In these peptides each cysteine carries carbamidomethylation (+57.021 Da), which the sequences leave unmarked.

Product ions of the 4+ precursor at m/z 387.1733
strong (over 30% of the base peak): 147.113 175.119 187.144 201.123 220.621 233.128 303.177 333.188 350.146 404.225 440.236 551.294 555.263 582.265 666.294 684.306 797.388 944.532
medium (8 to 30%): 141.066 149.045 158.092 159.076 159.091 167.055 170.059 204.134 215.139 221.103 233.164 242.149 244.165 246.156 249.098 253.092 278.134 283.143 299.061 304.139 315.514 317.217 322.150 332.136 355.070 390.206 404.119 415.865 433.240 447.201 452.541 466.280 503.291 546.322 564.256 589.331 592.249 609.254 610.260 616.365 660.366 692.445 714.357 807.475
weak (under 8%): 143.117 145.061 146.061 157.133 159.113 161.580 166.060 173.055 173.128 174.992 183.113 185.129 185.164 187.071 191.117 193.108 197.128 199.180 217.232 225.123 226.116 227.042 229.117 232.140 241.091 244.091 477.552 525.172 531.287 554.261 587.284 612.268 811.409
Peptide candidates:
* DGEHYFIEDHQR, 99%
Error: -0.2 ppm | Share of listed intensity explained: 26% | Backbone bonds with an ion: 9 of 11 | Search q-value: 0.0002
Fragment matches:
* 175.12 = y1
* 303.18 = y2
* 440.24 = y3
* 220.62 = y3²⁺
* 555.26 = y4
* 278.13 = y4²⁺
* 684.31 = y5
* 797.39 = y6
* 554.26 = y8²⁺
* 477.55 = y11³⁺
* 173.06 = b2
* 158.09 = y1-NH3
* 666.29 = y5-H2O
* 145.06 = a2

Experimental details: Sample origin: Caenorhabditis elegans. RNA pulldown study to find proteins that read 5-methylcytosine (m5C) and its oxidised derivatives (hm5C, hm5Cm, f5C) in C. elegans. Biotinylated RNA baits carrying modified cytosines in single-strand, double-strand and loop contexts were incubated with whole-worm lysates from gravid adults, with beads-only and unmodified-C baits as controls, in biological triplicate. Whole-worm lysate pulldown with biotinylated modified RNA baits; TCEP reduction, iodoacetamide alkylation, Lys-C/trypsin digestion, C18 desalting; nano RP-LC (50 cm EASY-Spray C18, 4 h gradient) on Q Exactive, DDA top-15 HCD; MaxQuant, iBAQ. Enzyme: trypsin. Which instrument? Q Exactive. Processing: isotope clusters collapsed and converted to charge 1; other peaks left as measured.